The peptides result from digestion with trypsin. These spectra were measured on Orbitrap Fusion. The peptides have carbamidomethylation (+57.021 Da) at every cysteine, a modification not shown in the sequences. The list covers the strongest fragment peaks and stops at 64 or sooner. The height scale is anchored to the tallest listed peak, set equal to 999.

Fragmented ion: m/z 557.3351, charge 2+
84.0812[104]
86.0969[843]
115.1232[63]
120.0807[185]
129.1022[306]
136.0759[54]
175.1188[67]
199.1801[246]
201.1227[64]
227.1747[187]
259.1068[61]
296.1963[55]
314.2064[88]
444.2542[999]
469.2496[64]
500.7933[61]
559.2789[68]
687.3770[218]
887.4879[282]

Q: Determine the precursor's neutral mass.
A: 1112.656 Da, where the mass equals 2 times (m/z − 1.00728).

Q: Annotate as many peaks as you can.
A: y1 +R at 175.1188, y4 +PAT at 444.2542, y5 +D at 559.2789, y6 +K at 687.3770, y8 +SL at 887.4879, y9 2+ +L at 500.7933, b2 +LL at 227.1747, b3 +S at 314.2064, b3-H2O at 296.1963, a2 at 199.1801, LS internal at 201.1227, imm K-NH3 at 84.0812, imm L/I at 86.0969

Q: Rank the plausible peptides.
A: LLSLKDPATR
P(correct): 99%